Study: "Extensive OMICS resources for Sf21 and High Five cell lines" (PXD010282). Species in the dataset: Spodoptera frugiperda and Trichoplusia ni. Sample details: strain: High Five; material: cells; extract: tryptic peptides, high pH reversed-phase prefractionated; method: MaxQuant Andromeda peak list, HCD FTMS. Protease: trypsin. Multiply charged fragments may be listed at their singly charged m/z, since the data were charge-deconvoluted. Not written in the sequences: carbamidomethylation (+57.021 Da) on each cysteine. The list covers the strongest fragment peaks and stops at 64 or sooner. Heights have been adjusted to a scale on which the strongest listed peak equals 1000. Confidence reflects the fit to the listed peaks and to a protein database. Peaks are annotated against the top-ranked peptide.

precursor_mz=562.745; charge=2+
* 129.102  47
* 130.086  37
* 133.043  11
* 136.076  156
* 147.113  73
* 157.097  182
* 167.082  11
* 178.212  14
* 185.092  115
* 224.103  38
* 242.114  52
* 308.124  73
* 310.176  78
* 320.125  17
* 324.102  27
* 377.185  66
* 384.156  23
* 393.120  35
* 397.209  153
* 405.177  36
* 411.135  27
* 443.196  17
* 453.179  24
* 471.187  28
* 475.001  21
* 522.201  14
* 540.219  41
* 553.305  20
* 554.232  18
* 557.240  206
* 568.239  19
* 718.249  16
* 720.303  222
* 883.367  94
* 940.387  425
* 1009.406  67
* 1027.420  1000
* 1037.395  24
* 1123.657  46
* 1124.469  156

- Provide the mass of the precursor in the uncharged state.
  1123.475 Da, where the mass equals 2 times (m/z − 1.00728).

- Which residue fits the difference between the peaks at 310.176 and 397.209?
  The spacing of 87.033 matches serine (S), whose residue mass is 87.032.

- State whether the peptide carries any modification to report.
  No modification to report.

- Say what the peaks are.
  147.11: y1 | 310.18: y2 | 397.21: y3 | 557.24: y4 | 720.30: y5 | 883.37: y6 | 940.39: y7 | 1027.42: y8 | 185.09: b2 | 242.11: b3 | 405.18: b4 | 568.24: b5 | 129.10: y1-H2O | 130.09: y1-NH3 | 1009.41: y8-H2O | 167.08: b2-H2O | 224.10: b3-H2O | 157.10: a2 | 377.19: a4 | 554.23: parent-NH3++ | 1124.47: parent | 308.12: internal SGY | 324.10: internal YC | 384.16: internal GYY | 393.12: internal YCS-H2O | 411.14: internal YCS | 471.19: internal SGYY | 133.04: imm. C(cam) | 136.08: imm. Y

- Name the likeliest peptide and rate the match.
  PSGYYCSYK
How sure: 0.90
Other candidates: none

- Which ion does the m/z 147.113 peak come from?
  m/z 147.113 is assigned as y1, that is, the last residue (K), charge 1+.

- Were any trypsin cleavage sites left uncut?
  None present.